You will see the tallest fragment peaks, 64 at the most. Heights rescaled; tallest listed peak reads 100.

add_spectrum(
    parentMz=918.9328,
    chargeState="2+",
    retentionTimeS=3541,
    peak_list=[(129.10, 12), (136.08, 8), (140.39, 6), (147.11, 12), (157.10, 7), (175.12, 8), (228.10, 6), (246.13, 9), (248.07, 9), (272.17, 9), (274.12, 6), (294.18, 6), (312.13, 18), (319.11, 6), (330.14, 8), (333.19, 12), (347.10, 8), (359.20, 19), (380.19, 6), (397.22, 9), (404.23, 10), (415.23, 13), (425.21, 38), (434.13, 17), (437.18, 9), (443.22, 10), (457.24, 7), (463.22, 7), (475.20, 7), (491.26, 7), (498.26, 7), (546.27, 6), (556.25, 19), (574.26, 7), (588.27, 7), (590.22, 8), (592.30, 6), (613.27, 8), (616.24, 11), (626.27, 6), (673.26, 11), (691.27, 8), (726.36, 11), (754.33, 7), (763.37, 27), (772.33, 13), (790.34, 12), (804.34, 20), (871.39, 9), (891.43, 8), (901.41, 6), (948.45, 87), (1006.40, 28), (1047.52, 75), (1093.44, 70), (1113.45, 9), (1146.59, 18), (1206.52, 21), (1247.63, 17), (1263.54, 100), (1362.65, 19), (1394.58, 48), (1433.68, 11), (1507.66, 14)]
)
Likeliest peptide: GVSC[+57.0215]ADTVVGQGNTSAWK (0.99)
PTMs: carbamidomethylation on C4 | Theoretical neutral mass: 1835.8472 Da | Precursor error: +2.1 ppm | Share of listed intensity explained: 40% | Bonds covered: 13 of 17 | Protein: Protein transport protein SEC23 (Mp_7g12190, A0AAF6BYP1) | Protein positions: 432-449 | Observed mass: 1835.851 Da | Residues whose order the peaks leave open: G1-V2, S3-A5, G12-N13
Marked peaks:
mz,ion
129.10,a2
147.11,y1
157.10,b2
319.11,int SC[+57.0215]A
333.19,y2
347.10,int C[+57.0215]AD
404.23,y3
434.13,int SC[+57.0215]AD
475.20,b5
491.26,y4
590.22,b6
592.30,y5
673.26,b7-H2O
691.27,b7
763.37,y7
772.33,b8-H2O
790.34,b8
871.39,b9-H2O
891.43,y8
948.45,y9
1047.52,y10
1146.59,y11
1247.63,y12
1362.65,y13

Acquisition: Biological source: Marchantia polymorpha. Recorded for this sample: run type: fraction series; material: thallus with rhizoids; pooled conditions: Tak-1, Tak-2, Mpfer-1, Mpmri-1; extract: strong cation exchange fractionation; fraction: SCX fraction 5. The peptides result from digestion with trypsin. The instrument was Q Exactive Plus, and the fragmentation method was HCD.